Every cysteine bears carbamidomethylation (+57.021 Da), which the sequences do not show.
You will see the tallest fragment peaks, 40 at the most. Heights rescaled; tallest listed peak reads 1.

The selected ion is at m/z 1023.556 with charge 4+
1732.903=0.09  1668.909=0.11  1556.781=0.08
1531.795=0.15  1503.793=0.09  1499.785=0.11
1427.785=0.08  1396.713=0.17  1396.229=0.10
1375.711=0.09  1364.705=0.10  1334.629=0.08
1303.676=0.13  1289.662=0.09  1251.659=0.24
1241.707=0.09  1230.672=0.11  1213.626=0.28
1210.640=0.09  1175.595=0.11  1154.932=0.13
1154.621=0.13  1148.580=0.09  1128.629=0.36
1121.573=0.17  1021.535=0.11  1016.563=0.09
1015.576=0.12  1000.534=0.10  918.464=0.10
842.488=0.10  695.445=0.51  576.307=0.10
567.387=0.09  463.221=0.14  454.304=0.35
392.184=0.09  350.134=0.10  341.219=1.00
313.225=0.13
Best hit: NLLILYDAIGTLADSVGHHLNKPEYIQM(ox)LM(ox)PPLIQK (0.90)
Theoretical neutral mass: 4090.1635 Da
Explained intensity: 56%
Bond coverage: 9 of 35
Protein: Transportin-1 (TNPO1, Q92973)
Residues: 545-580
Measured neutral mass: 4090.195 Da
Stretches of unproven order: N1-L3, Y6-I9, G10-L12, A13-K22, P23-I26, Q27-L29, P31-K36
What each peak is:
- 313.225: a3
- 341.219: b3
- 350.134: int YDA
- 392.184: int LYD
- 454.304: b4
- 463.221: int LYDA
- 567.387: b5
- 695.445: y6
- 842.488: y7
- 1021.535: y27³⁺
- 1175.595: y31³⁺
- 1213.626: y10-NH3
- 1230.672: y10
- 1396.229: y24²⁺
- 1531.795: y27²⁺
- 1668.909: y14-CH4SO
- 1732.903: y14

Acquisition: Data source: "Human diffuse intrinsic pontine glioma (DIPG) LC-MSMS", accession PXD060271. The sample was obtained from Homo sapiens. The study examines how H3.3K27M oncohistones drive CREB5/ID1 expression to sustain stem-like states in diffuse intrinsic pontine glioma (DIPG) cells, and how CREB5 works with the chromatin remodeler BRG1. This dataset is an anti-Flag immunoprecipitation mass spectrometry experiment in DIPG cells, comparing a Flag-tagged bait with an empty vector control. Sample details: material: cells; extract: anti-Flag immunoprecipitation. Peptides were produced with trypsin as the protease. The mass spectrometer used was Q Exactive HF, with HCD as the fragmentation method.